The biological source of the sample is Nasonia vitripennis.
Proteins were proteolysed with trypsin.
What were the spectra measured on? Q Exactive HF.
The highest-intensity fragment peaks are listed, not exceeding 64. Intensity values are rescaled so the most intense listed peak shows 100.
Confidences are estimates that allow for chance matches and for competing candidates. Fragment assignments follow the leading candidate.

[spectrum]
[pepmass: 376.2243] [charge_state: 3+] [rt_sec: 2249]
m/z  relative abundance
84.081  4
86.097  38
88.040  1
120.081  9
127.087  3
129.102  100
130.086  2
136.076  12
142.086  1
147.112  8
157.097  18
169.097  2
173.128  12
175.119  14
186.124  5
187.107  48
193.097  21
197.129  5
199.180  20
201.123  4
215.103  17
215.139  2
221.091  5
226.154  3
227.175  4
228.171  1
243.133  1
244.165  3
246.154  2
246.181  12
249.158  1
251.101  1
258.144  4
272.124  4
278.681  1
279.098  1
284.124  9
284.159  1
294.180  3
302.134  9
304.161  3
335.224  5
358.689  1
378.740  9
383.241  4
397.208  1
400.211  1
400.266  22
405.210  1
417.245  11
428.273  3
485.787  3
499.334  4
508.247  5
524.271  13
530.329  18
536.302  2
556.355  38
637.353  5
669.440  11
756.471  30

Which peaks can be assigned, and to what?
175.12 [y(1)] | 400.27 [y(3)] | 499.33 [y(4)] | 556.36 [y(5)] | 278.68 [y(5)(2+)] | 669.44 [y(6)] | 335.22 [y(6)(2+)] | 756.47 [y(7)] | 378.74 [y(7)(2+)] | 428.27 [y(8)(2+)] | 485.79 [y(9)(2+)] | 157.10 [b(2)] | 272.12 [b(3)] | 383.24 [y(3)-17] | 129.10 [a(2)] | 169.10 [internal-VS-18] | 173.13 [internal-SL-28] | 187.11 [internal-VS] | 197.13 [internal-VP] | 201.12 [internal-SL] | 215.10 [internal-VD] | 226.15 [internal-PK] | 258.14 [internal-SLG] | 284.12 [internal-DVS-18] | 302.13 [internal-DVS] | 84.08 [immonium K-17] | 86.10 [immonium L/I] | 88.04 [immonium D]

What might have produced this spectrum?
GVDVSLGVPKR, probability 99%

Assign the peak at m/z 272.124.
m/z 272.124 is assigned as b(3), that is, the first 3 residues (GVD), charge 1+.

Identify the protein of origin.
Apolipophorins (100120378, A0A7M7G5E8), residues 899 to 909.

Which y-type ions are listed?
y1, y3, y4, y5, y6, y7, y8 and y9.

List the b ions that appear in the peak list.
b2 and b3.